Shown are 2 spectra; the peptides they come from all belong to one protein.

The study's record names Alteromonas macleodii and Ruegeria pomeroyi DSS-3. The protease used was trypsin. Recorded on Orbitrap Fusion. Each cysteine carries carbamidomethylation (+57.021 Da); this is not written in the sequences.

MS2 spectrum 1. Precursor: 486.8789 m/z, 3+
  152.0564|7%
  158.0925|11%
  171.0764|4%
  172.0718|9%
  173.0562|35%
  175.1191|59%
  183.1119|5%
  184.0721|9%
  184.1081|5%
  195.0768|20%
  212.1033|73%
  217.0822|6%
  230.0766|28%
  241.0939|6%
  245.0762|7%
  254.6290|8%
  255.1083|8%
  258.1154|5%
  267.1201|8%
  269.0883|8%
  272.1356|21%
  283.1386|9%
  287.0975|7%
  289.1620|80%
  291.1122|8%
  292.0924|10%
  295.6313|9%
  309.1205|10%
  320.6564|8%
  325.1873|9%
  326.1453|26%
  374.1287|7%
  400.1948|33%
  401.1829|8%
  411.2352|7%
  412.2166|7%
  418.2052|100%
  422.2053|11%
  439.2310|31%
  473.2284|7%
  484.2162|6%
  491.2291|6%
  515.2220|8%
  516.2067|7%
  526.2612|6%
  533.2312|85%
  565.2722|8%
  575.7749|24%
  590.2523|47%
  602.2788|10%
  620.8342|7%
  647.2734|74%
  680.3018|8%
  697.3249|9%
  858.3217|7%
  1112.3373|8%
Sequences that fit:
#1 NPNLSGGGDGGDENR, very high
Annotation: 418.21: y3, 533.23: y4, 289.16: y2, 647.27: y6, 212.10: b2, 175.12: y1, 590.25: y5, 173.06: internal-GD, 400.19: y3-H2O, 439.23: b4, 230.08: internal-GGD, 326.15: b3, 272.14: y2-NH3, 195.08: b2-NH3, 422.21: b4-NH3, 158.09: y1-NH3, 309.12: b3-NH3, 697.32: b8, 172.07: internal-GGG, 325.19: internal-PNL, 295.63: y5^2+, 565.27: b6-H2O, 267.12: y4^2+, 680.30: b8-NH3, 515.22: y4-H2O, 401.18: y3-NH3, 412.22: internal-PNLS, 516.21: y4-NH3, 287.10: internal-GGGD, 245.08: internal-DE, 411.24: a4, 526.26: b5, 217.08: internal-DE-CO, 184.11: a2, 258.12: y4-H2O^2+

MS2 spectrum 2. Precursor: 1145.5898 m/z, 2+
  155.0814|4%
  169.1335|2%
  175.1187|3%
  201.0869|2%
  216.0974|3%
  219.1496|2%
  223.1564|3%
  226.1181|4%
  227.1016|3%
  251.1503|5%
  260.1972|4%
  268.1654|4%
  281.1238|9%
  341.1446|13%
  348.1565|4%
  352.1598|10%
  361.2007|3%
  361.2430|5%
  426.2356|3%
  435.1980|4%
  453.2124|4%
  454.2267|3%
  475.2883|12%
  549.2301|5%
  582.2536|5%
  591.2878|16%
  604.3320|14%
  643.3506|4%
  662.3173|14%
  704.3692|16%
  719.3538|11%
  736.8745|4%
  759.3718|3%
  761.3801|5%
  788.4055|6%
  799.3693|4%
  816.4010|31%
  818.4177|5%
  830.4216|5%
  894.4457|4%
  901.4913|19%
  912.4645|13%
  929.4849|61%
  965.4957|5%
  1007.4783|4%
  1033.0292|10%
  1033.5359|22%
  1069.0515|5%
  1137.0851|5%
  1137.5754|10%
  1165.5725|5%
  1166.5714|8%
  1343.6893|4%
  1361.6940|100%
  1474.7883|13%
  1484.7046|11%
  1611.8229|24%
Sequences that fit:
#1 GPAPENLHIPVAEFVDENTIK, very high
Annotation: 1361.69: y12, 929.48: b9, 816.40: b8, 1611.82: y14, 1033.54: y18^2+ isotope, 901.49: a9, 704.37: internal-PENLHI, 591.29: internal-PENLH, 604.33: y5, 662.32: b7-NH3, 1474.79: y13, 912.46: b9-NH3, 341.14: internal-PEN, 475.29: y4, 719.35: y6, 1033.03: y18^2+, 788.41: a8, 1137.09: prec-NH3^2+, 251.15: internal-LH, 549.23: b6-NH3, 361.24: y3, 818.42: y7, 1165.57: y10, 965.50: y8, 799.37: b8-NH3, 260.20: y2, 348.16: internal-AEF, 736.87: b14^2+, 1343.69: y12-H2O, 226.12: b3, 1007.48: b19-NH3^2+, 155.08: b2, 268.17: internal-PVA, 227.10: internal-PE, 454.23: internal-PENL, 216.10: internal-NT, 223.16: internal-LH-CO, 201.09: internal-AE

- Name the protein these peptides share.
  Ubiquinol-cytochrome c reductase iron-sulfur subunit (petA, Q5LX56, Ruegeria pomeroyi).

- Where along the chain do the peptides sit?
  NPNLSGGGDGGDENR (100-114), GPAPENLHIPVAEFVDENTIK (165-185).

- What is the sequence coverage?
  36 of 187 residues, which is 19%.